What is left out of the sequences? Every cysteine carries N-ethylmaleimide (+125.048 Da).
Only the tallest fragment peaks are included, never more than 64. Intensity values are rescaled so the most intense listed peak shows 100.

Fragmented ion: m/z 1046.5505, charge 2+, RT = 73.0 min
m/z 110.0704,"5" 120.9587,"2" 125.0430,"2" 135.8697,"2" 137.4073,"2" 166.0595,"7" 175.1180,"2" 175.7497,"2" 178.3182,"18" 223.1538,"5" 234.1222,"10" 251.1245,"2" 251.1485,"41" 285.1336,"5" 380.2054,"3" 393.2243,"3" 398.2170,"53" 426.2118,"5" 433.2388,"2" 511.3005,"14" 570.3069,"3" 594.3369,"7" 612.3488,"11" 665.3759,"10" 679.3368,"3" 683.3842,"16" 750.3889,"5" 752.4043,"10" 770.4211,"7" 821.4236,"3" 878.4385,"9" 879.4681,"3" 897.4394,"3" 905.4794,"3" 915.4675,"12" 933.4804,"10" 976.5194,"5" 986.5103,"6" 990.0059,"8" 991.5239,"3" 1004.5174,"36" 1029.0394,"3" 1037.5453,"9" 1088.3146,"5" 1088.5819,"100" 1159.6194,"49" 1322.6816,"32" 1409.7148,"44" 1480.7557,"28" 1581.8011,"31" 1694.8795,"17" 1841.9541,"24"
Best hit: LHFLTASYAPLGAANATAFR - 0.99
Modified residues: none
Elemental formula: C97H146N26O26
Theoretical neutral mass: 2091.0902 Da
Share of listed intensity explained: 89%
Cleavages seen: 15 of 19
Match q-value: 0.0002
Precursor neutral mass: 2091.086 Da
Fragment matches: imm. H at 110.0704 | y1 at 175.1180 | a2 at 223.1538 | b2 at 251.1485 | internal-HF at 285.1336 | b3-18 at 380.2054 | y3 at 393.2243 | b3 at 398.2170 | b4 at 511.3005 | b5-18 at 594.3369 | b5 at 612.3488 | b6-18 at 665.3759 | b6 at 683.3842 | y7 at 750.3889 | b7-18 at 752.4043 | b7 at 770.4211 | y8 at 821.4236 | y9 at 878.4385 | a8 at 905.4794 | b8-18 at 915.4675 | b8 at 933.4804 | a9 at 976.5194 | b9-18 at 986.5103 | y19^2 at 990.0059 | y10 at 991.5239 | b9 at 1004.5174 | precursor-18^2 at 1037.5453 | y11 at 1088.5819 | y12 at 1159.6194 | y13 at 1322.6816 | y14 at 1409.7148 | y15 at 1480.7557 | y16 at 1581.8011 | y17 at 1694.8795 | y18 at 1841.9541

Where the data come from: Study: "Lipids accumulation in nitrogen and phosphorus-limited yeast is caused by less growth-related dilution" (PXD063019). Species in the dataset: Yarrowia lipolytica and Rhodotorula toruloides. Conditions of this sample: strain: IFO0880; material: cells; method: label-free data-dependent acquisition, Orbitrap Fusion Lumos. The protease here was trypsin. Which fragmentation method? HCD.